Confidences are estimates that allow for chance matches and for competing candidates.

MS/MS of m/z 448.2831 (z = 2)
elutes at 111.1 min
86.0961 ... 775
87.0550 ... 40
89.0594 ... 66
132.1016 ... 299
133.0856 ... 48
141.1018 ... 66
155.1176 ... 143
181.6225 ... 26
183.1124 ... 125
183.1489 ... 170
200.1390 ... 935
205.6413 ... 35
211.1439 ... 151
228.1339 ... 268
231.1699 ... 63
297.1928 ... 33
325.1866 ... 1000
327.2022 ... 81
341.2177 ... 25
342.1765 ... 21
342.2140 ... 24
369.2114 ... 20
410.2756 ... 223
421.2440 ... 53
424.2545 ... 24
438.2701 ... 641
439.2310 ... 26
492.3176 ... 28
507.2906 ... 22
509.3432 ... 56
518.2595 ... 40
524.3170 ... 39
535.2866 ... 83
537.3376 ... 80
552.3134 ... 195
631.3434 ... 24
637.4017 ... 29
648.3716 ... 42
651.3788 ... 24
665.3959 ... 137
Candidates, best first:
  NIPINLVL | 0.99
Modifications: none
Intensity explained: 87%
Cleavages seen: 6 of 7
Precursor neutral mass: 894.552 Da
Stretches of unproven order: N1-I2
Annotation:
132.1016  y1
231.1699  y2
228.1339  b2
325.1866  b3
438.2701  b4
552.3134  b5
665.3959  b6
421.2440  b4-NH3
535.2866  b5-NH3
648.3716  b6-NH3
87.0550  a1
200.1390  a2
297.1928  a3
410.2756  a4
524.3170  a5
637.4017  a6
183.1489  internal IP-CO
211.1439  internal IP
327.2022  internal NLV
341.2177  internal INL
537.3376  internal PINLV
86.0961  imm. L/I

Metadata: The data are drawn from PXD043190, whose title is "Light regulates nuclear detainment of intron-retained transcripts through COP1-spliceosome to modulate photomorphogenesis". Taxonomy: Arabidopsis thaliana. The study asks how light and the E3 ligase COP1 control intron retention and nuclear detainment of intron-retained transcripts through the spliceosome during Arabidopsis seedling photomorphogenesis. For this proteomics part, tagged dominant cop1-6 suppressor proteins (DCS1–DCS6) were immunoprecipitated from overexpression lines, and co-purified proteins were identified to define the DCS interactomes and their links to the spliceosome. Sample details: genotype: DCS2 overexpression (YFP tag); treatment: immunoprecipitation bait DCS2 (YFP tag). Proteins were digested with trypsin. Fragmentation: HCD; instrument: Orbitrap Fusion.